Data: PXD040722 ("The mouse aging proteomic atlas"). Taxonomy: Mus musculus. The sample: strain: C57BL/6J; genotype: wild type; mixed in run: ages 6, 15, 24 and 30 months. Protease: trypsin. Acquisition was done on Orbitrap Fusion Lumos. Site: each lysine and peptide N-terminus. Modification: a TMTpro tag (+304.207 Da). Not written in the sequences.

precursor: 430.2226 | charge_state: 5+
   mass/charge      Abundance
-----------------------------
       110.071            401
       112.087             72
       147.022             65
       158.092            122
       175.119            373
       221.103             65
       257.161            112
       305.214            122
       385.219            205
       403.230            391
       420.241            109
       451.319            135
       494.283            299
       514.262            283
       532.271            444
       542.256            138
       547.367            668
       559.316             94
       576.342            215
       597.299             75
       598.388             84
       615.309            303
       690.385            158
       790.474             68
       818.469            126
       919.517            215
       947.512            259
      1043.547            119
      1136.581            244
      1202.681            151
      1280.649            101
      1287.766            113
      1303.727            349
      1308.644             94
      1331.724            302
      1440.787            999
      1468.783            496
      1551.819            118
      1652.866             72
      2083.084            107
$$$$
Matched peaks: 175.119 y1 +R; 403.230 y3 +EV; 532.271 y4 +E; 420.241 b1 +D; 576.342 b2 +R; 818.469 b4 +LE; 947.512 b5 +E; 1202.681 b7 +VR; 1331.724 b8 +E; 1468.783 b9 +H; 158.092 y1-NH3; 257.161 y2-NH3; 385.219 y3-H2O; 514.262 y4-H2O; 615.309 y5-CH4SO; 542.256 y8-H2O++; 1136.581 y9-CH4SO; 559.316 b2-NH3; 1551.819 b10-CH4SO; 790.474 a4; 919.517 a5; 1303.727 a8; 1440.787 a9; 110.071 Imm-H; 112.087 Imm-R-NH3; 305.214 whole tag
Best candidate: DRLEEVREHM[+15.9949]EEVR
Estimated confidence: 99%
Elemental formula: C82[13C]7H148N26[15N]2O31S; Theoretical neutral mass: 2146.0762 Da; Precursor mass error: +0.2 ppm; Explained intensity: 76%; Backbone bonds with an ion: 10 of 13; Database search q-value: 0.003; Organism: Mus musculus; Order not shown by the fragments: L3-E4, V6-R7, E12-V13